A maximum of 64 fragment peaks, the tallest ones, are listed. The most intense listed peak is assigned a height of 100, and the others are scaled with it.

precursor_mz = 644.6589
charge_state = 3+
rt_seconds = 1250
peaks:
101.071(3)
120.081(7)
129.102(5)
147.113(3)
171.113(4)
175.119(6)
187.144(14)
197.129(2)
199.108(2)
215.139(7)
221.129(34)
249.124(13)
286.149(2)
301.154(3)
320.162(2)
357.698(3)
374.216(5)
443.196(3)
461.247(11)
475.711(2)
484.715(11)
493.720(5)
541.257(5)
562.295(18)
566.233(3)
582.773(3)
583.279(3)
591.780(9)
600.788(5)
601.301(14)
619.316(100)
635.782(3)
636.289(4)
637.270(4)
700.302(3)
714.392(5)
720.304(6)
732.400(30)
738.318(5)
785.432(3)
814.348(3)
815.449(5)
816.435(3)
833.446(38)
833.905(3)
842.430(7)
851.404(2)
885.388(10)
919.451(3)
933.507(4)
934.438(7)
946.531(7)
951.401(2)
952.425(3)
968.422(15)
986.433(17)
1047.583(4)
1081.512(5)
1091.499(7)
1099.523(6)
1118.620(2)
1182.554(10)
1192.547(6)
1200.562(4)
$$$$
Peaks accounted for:
ion	m/z
y1	175.119
y3	374.216
y4	461.247
y5	562.295
y6	619.316
y7	732.400
y8	833.446
y9	946.531
y10	1047.583
y11	1118.620
y16++	842.430
b2	249.124
b3	320.162
b6	700.302
b7	814.348
b8	885.388
b8++	443.196
b9	986.433
b9++	493.720
b10	1099.523
b11	1200.562
b11++	600.788
y2-NH3	286.149
y6-H2O	601.301
y6-H2O++	301.154
y7-H2O	714.392
y7-H2O++	357.698
y16-NH3++	833.905
b9-H2O	968.422
b9-H2O++	484.715
b10-H2O	1081.512
b10-H2O++	541.257
b11-H2O	1182.554
b11-H2O++	591.780
a2	221.129
internal LG	171.113
internal TI-CO	187.144
internal TI-H2O	197.129
internal TI	215.139
immonium Q	101.071
immonium F	120.081
Top candidate: TFAENHNATITLGTSAQR, 99%
Molecular formula: C81H130N26O29 | Mass error: +2.7 ppm | Cleavages seen: 13 of 17 | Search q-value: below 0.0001 | From protein: TonB-dependent receptor plug (Celly_3253, F0RF54) | Protein's organism: Cellulophaga lytica

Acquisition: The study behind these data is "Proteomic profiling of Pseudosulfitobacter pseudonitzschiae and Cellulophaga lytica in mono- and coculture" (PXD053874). The study covers Cellulophaga lytica and Pseudosulfitobacter pseudonitzschiae. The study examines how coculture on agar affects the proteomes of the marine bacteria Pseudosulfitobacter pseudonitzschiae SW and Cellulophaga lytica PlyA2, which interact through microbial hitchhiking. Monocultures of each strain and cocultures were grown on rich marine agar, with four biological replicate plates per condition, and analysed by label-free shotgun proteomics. Recorded for this sample: material: cells from agar colonies; medium: RMAR agar (1.2% agar). Digestion: trypsin. Acquisition details: instrument Orbitrap Exploris 480, fragmentation HCD.